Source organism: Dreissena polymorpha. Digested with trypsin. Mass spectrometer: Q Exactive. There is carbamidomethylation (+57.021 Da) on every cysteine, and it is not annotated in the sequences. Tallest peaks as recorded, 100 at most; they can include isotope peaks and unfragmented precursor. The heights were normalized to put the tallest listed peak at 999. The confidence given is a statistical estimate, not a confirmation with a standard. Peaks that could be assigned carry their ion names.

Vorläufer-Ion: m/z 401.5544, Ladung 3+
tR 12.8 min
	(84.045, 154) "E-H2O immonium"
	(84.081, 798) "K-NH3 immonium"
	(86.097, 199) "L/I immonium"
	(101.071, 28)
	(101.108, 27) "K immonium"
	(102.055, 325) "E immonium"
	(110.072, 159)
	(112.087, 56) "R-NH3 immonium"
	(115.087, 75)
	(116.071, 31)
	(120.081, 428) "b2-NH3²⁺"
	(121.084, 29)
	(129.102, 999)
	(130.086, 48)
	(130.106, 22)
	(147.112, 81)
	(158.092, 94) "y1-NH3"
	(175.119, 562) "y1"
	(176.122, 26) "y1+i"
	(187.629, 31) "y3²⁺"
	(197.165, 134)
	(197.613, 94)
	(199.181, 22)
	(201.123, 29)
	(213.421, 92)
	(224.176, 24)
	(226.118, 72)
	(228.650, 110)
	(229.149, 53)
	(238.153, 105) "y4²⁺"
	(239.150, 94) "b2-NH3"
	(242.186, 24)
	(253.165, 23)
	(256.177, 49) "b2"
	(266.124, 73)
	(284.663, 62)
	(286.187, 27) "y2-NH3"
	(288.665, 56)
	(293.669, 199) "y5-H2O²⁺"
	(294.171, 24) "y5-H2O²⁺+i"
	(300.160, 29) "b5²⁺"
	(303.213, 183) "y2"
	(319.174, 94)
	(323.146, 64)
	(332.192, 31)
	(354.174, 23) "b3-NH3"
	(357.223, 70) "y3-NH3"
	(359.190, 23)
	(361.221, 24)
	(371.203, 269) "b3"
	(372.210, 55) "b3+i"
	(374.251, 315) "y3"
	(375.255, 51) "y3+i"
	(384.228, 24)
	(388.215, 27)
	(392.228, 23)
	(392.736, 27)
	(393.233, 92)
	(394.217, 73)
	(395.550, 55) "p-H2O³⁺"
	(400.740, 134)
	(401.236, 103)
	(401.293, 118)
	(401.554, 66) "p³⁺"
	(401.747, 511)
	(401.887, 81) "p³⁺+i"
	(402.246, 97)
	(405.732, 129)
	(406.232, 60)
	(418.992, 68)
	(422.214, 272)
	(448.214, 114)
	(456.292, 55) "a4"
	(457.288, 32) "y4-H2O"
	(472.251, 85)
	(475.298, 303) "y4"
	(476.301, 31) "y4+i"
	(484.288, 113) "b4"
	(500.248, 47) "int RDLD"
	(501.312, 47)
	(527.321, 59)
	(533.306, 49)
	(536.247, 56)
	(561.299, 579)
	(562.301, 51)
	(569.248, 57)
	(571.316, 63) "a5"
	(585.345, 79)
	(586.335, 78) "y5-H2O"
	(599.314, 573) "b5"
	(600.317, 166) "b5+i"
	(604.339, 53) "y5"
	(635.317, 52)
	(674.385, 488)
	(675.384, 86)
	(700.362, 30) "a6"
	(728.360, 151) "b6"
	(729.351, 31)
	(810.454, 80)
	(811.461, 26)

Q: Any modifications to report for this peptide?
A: Modifications to report: none.

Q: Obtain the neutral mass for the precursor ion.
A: 1201.641 Da, found by subtracting 1.00728 from the m/z and multiplying the difference by 3.

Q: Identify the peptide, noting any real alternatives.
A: VRDLDETAKR [99%]

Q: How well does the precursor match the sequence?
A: The m/z should be 401.5544 in theory, so the error is -0.1 ppm.